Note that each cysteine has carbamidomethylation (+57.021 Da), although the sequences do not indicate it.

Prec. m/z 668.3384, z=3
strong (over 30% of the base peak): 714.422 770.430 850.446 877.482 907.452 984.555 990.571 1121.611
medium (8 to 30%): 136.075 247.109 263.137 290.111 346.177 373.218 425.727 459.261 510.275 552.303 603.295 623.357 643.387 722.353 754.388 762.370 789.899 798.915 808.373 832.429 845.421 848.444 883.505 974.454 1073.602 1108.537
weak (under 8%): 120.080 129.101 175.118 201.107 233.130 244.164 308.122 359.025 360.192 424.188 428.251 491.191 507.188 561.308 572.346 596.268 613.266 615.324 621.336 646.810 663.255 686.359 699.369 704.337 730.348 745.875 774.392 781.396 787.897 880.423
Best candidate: GSYVAQFEHTLFLHPTR
Conf.: high
Other candidates: none found
PTMs: none; Chemical formula: C93H135N25O25; Theoretical neutral mass: 2002.0061 Da; Cleavages seen: 11 of 16; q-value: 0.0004; Source protein: Methionine aminopeptidase 2 (PPAR00522_LOCUS16391, A0A7S0YJQ9)
Peak labels: {"175.118": "y1", "373.218": "y3", "510.275": "y4", "623.357": "y5", "770.430": "y6", "883.505": "y7", "984.555": "y8", "1121.611": "y9", "561.308": "y9(2+)", "699.369": "y11(2+)", "798.915": "y13(2+)", "848.444": "y14(2+)", "308.122": "b3", "552.303": "y9-18(2+)", "754.388": "y12-18(2+)", "789.899": "y13-18(2+)", "290.111": "b3-18", "120.080": "imm. F", "136.075": "imm. Y"}

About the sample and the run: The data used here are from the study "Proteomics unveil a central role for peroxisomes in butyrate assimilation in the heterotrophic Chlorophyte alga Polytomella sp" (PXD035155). Taxon: Polytomella sp. SAG 198.80. The sample: strain: SAG 198.80; material: cells; medium: HAP medium with acetate (1 gC/L); time: exponential growth phase. Enzymatic digestion was performed using trypsin. The instrument used was Q Exactive HF.